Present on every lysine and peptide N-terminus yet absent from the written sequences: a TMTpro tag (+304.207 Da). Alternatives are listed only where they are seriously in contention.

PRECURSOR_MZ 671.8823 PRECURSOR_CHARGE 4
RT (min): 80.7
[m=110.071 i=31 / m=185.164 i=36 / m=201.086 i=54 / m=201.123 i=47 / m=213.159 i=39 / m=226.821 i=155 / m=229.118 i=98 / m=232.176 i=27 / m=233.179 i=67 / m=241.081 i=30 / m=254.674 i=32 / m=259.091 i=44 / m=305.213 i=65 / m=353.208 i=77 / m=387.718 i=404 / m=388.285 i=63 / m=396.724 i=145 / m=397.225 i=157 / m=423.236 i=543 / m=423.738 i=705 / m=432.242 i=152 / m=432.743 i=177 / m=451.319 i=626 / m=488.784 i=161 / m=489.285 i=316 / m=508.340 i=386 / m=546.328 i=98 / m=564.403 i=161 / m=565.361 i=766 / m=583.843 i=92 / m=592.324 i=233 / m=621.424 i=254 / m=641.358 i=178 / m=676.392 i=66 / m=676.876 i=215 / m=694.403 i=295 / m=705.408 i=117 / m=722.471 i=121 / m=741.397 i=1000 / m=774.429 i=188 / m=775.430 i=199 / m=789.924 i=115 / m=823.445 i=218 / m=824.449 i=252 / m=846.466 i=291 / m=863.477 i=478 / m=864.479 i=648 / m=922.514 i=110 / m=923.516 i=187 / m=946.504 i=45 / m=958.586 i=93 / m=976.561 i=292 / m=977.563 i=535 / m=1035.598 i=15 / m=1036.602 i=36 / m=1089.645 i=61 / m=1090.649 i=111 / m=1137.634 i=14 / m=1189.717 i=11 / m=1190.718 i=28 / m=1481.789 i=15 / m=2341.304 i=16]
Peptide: ELAVQIHADAEPLAEATGLK (99%)
Modified residues: only the fixed ones
Matched intensity: 31%
Bonds covered: 12 of 19
Peak annotations: b11++ at 741.397; y1+ at 451.319; y7-NH3+ at 976.561; b13++ at 846.466; y3+ at 621.424; b10++ at 676.876; b9++ at 641.358; y7-NH3++ at 488.784; y2+ at 564.403; y4+ at 722.471; b12++ at 789.924; b6+ at 958.586; b8++ at 583.843; tag ion at 305.213; y8-NH3+ at 1089.645; b15++ at 946.504; H immonium at 110.071; b11+ at 1481.789
Probable second peptide in the scan: ASEISALIVEEGGK [z=3] - y2+ at 508.340; y3+ at 565.361; b3+ at 592.324; y4+ at 694.403; b4+ at 705.408; y5+ at 823.445; b6+ at 863.477; y6+ at 922.514; y7+ at 1035.598

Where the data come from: Enzymatic digestion was performed using trypsin. Instrument: Orbitrap Fusion Lumos.